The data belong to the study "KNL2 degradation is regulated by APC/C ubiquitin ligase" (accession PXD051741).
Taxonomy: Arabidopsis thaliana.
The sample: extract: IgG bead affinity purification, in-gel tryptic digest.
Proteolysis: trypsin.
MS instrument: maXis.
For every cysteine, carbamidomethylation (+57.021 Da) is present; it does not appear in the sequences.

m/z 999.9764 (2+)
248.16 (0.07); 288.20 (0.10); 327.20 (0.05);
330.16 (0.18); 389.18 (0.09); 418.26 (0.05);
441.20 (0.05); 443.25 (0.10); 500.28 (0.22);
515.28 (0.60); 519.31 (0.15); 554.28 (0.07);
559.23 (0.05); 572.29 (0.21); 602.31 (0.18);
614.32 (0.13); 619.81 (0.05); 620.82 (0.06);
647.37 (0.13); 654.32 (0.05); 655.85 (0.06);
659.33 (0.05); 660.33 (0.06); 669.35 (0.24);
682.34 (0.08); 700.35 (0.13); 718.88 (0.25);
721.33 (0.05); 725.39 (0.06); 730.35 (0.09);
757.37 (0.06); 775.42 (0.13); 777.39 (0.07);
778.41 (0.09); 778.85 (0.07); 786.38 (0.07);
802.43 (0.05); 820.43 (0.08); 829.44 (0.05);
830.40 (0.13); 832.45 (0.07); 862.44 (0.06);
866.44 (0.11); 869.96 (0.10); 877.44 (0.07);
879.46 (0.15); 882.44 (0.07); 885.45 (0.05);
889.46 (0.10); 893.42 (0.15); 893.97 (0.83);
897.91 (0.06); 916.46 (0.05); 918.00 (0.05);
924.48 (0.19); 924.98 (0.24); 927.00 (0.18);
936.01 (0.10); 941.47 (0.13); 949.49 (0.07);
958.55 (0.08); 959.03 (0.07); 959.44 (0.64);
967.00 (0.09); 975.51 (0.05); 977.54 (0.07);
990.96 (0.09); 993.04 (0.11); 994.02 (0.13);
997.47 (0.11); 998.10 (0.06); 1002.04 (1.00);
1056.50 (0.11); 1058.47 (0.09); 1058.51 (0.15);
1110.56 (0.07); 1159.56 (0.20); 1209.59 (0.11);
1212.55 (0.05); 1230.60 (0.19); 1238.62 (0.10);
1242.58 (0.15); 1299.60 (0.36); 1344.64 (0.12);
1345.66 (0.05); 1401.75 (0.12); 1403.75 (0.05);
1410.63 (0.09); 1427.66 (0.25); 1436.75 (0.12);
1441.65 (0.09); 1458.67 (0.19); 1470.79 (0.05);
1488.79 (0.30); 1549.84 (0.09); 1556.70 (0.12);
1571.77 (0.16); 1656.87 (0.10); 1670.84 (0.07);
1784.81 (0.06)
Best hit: TIDLEQGWDYMQTGITK (confidence 99%)
Modifications: none
Monoisotopic mass: 1997.9404 Da
Mass error: -1.1 ppm
Share of listed intensity explained: 21%
Backbone bonds with an ion: 13 of 16
Measured neutral mass: 1997.938 Da
Ions assigned: {"y2": 248.16, "y4": 418.26, "y5": 519.31, "y6": 647.37, "y7": 778.41, "y8": 941.47, "y9": 1056.50, "y10": 1242.58, "y11": 1299.60, "y12": 1427.66, "y13": 1556.70, "y13++": 778.85, "y15": 1784.81, "b3": 330.16, "b4": 443.25, "b5": 572.29, "b6": 700.35, "b7": 757.37, "b9": 1058.47, "y12-NH3": 1410.63, "b5-H2O": 554.28, "b6-H2O": 682.34, "prec-H2O++": 990.96}